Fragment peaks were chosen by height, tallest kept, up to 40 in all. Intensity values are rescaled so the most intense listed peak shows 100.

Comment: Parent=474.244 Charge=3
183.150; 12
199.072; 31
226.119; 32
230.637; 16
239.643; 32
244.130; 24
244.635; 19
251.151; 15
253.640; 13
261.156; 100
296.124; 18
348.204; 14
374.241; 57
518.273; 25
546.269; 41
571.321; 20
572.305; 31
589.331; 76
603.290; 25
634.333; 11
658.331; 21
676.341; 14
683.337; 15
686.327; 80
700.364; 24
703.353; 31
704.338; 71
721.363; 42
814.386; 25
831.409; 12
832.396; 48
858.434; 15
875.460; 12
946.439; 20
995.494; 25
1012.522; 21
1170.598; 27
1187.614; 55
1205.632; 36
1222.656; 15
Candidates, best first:
1) [Glu->pyro-Glu]-ESPLHGTQNTINK | moderate
Measured neutral mass: 1419.710 Da
Matched peaks: 261.156 (y2) | 686.327 (b7-H2O) | 589.331 (y5) | 704.338 (b7) | 374.241 (y3) | 832.396 (b8) | 546.269 (b5) | 1205.632 (y11-NH3) | 572.305 (y5-NH3) | 199.072 (b2) | 603.290 (b6) | 814.386 (b8-H2O) | 995.494 (y9-NH3) | 518.273 (a5) | 244.130 (y2-NH3) | 700.364 (y6-NH3) | 1012.522 (y9) | 571.321 (y5-H2O) | 946.439 (b9) | 296.124 (b3) | 1222.656 (y11) | 858.434 (y8-NH3) | 251.151 (LH internal) | 348.204 (PLH internal) | 676.341 (a7) | 875.460 (y8) | 634.333 (PLHGTQ internal)

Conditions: Sample species: Saccharomyces cerevisiae. Peptides were generated by digestion with trypsin. Spectrometer: Orbitrap Fusion Lumos. Peaks come from MaxQuant's processed lists, in which most multiply charged fragments are given as 1+.